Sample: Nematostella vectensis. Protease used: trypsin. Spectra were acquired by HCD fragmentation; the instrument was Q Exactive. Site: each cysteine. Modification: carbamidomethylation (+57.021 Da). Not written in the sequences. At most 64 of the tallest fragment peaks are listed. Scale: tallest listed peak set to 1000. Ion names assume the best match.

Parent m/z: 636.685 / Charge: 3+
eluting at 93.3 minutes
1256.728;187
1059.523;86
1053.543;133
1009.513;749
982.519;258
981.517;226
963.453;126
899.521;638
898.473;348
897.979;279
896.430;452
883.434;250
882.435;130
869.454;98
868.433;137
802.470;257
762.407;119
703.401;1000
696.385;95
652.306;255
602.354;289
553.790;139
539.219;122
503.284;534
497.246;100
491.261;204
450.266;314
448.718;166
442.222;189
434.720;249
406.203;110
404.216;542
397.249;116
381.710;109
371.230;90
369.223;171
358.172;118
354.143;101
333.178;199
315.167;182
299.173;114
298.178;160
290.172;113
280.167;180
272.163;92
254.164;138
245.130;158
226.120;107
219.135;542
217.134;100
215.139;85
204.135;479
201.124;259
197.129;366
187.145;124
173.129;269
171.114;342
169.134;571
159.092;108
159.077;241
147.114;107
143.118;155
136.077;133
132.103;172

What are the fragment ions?
- 147.114: y1 +K
- 204.135: y2 +G
- 333.178: y3 +E
- 404.216: y4 +A
- 503.284: y5 +V
- 602.354: y6 +V
- 703.401: y7 +T
- 802.470: y8 +V
- 899.521: y9 +P
- 450.266: y9^2
- 1256.728: y12 +PFL
- 897.979: y17^2
- 171.114: b2 +LG
- 299.173: b3 +Q
- 652.306: b6 +TDH
- 896.430: b8 +PF
- 448.718: b8^2
- 1009.513: b9 +L
- 553.790: b10^2 +P
- 315.167: y3-H2O
- 143.118: a2
- 868.433: a8
- 981.517: a9
- 169.134: internal-PV-CO
- 173.129: internal-VT-CO
- 197.129: internal-PV
- 201.124: internal-VT
- 217.134: internal-PF-CO
- 245.130: internal-PF
- 280.167: internal-PVT-H2O
- 298.178: internal-PVT
- 354.143: internal-TDH
- 371.230: internal-TVVA
- 397.249: internal-PVTV
- 898.473: y17^2 13C
- 982.519: a9 13C

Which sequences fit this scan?
LGQTDHPFLPVTVVAEGK
Confidence: 0.99

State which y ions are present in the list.
y1, y2, y3, y4, y5, y6, y7, y8, y9, y12 and y17.

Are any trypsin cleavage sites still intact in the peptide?
The peptide contains none.